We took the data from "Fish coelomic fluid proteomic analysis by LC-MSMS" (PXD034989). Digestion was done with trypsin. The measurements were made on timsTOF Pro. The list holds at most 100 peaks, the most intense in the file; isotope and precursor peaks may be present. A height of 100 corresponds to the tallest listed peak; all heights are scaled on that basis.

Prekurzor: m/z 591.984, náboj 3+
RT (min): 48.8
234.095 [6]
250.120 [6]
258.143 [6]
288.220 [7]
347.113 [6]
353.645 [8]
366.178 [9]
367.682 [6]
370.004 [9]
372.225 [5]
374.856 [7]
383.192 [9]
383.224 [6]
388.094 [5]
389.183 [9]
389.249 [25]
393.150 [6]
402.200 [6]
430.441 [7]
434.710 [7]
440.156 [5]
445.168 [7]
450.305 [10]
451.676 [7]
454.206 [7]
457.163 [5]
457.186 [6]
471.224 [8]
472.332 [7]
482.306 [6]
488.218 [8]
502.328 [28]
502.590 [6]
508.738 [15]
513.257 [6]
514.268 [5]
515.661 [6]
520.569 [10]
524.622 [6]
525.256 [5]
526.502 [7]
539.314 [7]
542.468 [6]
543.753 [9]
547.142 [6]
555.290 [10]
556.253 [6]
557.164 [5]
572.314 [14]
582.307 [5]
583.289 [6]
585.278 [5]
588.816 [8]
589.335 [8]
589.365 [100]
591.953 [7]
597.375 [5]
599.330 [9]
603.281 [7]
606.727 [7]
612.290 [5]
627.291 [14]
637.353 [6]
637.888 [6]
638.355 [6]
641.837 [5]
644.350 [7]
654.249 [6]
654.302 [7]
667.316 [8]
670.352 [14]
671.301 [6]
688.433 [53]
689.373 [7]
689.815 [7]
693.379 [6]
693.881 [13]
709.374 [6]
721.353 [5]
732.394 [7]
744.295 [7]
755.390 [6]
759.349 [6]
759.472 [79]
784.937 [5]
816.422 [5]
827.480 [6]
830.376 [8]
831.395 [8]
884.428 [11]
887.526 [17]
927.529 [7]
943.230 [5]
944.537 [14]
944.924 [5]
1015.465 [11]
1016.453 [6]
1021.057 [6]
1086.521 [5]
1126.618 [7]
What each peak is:
  389.25 y3 +TIR
  502.33 y4 +I
  589.37 y5 +S
  688.43 y6 +V
  759.47 y7 +A
  887.53 y8 +Q
  944.54 y9 +G
  693.38 y13++
  389.18 b3 +MEK
  599.33 b5 +PL
  670.35 b6 +A
  830.38 b7 +C[Carbamidomethyl]
  1015.47 b9 +GQ
  1086.52 b10 +A
  543.75 b10++
  372.23 y3-NH3
  927.53 y9-NH3
  258.14 EK internal
  627.29 PLAC[Carbamidomethyl]GQ internal
Potential peptides: {"MEKPLAC[Carbamidomethyl]GQAVSITIR": "firm, 99%"}
Mods: carbamidomethylation on C7; Molecular formula: C75H132N22O23S2; Monoisotopic mass: 1772.9277 Da; Intensity explained: 43%; Backbone bonds with an ion: 10 of 15; Order not fixed by the main ion series: M1-K3, P4-L5, T14-R16